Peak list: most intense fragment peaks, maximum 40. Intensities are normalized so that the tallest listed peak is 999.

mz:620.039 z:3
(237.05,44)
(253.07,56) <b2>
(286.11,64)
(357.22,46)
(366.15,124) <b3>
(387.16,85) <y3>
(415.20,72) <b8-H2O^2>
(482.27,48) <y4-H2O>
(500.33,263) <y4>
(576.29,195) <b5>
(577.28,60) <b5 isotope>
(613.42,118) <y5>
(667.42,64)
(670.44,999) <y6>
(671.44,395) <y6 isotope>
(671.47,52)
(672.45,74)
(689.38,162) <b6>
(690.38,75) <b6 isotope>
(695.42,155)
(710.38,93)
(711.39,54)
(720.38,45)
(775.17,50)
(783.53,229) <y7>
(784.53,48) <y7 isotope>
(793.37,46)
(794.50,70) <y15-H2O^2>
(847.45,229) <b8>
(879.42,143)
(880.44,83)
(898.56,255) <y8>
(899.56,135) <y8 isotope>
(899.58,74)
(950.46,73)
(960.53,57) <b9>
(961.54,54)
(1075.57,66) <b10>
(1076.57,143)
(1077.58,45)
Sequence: DHIPILTGLDIGIILVR
Estimated confidence: 99%
Alternatives: -
Calculated mass: 1857.1088 Da | Backbone bonds with an ion: 11 of 16 | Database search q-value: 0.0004 | Order not shown by the fragments: D1-H2, P4-I5, T7-G8, L15-R17

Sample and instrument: This one is from Euglena gracilis. Sample conditions: strain: NIES-48; material: cells; treatment: aerobic; medium: nitrogen-free modified Cramer-Myers medium pH 3.5; extract: K-epsilon-GG ubiquitin remnant peptide enrichment; method: timsTOF HT, 60 min gradient, DDA. Peptides were produced with trypsin as the protease. Low-resolution MS/MS; allow 0.5 m/z on fragment masses.